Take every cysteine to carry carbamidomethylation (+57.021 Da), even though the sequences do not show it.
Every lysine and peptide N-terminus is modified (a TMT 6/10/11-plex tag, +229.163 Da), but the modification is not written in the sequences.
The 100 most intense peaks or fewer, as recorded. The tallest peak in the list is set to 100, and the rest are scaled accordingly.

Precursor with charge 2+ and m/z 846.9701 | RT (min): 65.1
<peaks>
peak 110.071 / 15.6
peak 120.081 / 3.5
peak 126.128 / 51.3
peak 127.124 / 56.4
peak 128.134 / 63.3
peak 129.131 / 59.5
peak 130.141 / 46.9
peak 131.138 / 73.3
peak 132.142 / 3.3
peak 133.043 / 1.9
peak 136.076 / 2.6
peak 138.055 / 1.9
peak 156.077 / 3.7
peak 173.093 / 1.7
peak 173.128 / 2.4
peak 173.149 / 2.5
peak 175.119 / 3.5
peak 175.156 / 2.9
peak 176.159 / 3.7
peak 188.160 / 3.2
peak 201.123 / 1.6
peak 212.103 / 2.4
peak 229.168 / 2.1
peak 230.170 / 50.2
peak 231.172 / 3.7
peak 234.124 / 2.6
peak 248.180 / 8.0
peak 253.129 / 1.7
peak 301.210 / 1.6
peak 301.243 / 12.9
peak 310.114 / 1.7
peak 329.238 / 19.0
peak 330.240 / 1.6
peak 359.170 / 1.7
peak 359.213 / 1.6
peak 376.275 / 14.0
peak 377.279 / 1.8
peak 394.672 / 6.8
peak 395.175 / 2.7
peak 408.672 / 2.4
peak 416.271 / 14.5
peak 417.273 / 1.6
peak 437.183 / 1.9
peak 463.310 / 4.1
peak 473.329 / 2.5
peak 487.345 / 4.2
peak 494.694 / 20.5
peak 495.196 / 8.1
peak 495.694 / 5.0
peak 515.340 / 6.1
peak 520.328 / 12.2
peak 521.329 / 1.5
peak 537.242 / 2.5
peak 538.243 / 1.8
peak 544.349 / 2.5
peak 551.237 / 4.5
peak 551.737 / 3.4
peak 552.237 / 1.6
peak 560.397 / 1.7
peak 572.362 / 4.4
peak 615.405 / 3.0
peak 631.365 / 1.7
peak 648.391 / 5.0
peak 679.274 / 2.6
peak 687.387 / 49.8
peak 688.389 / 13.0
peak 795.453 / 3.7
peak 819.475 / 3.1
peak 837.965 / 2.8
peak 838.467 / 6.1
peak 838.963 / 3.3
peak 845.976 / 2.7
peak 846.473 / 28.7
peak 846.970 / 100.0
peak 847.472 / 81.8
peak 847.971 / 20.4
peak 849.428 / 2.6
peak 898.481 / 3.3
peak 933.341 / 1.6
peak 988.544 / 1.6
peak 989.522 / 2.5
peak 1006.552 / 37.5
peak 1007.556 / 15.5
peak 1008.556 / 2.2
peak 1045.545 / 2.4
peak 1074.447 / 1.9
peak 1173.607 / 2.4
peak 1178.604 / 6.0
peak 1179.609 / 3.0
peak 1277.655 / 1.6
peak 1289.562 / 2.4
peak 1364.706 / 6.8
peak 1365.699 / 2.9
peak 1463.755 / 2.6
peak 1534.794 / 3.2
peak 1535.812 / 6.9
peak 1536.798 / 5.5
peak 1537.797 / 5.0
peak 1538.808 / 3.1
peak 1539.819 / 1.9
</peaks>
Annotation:
ion	m/z
y_1	376.275
y_2	463.310
y_3	520.328
y_4	648.391
y_5	795.453
y_7	1006.552
y_9	1178.604
y_10	1277.655
y_11	1364.706
b_1	329.238
b_2	416.271
b_3	515.340
b_4	572.362
b_5	687.387
b_7	898.481
b_8	1045.545
b_9	1173.607
y_4-NH3	631.365
y_7-H2O	988.544
y_7-NH3	989.522
a_1	301.243
a_3	487.345
prec-H2O^2	837.965
prec-NH3^2	838.467
prec^2	846.970
int(PN)	212.103
int(PNF)	359.170
F immonium	120.081
whole tag	230.170
reporter ion	126.128
reporter ion	127.124
reporter ion	128.134
reporter ion	129.131
reporter ion	130.141
reporter ion	131.138
reporter ion iso1	132.142
whole tag iso1	231.172
b_1 iso1	330.240
y_1 iso1	377.279
b_2 iso1	417.273
y_3 iso1	521.329
b_5 iso1	688.389
prec-NH3^2 iso1	838.963
prec^2 iso1	847.472
prec^2 iso2	847.971
y_7 iso1	1007.556
y_7 iso2	1008.556
y_9 iso1	1179.609
y_11 iso1	1365.699
Plausible peptides:
#1 VSVGDPNFQGSK (confidence 99%)
Calculated monoisotopic mass: 1691.9248 Da
Share of listed intensity explained: 81%
Backbone bonds with an ion: 10 of 11
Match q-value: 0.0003
Protein: Complement C2 (C2, Q3SYW2)
Residues: 521-532
Precursor neutral mass: 1691.926 Da

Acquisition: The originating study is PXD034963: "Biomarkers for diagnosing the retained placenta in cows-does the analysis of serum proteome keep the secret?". The sample under study is from Bos taurus. The study asked whether the serum proteome of dairy cows reveals biomarkers of retained placenta. Serum collected 12-24 h after calving from 9 cows with retained placenta and 6 with physiologic puerperium was compared by TMT-labelled LC-MS/MS, with each run holding five samples plus a pooled internal standard. The sample: material: serum; time: 12-24 h after calving; mixed groups: retained placenta and physiologic puerperium samples plus pooled internal standard. Proteins were digested with trypsin. Mass spectrometer used: Q Exactive.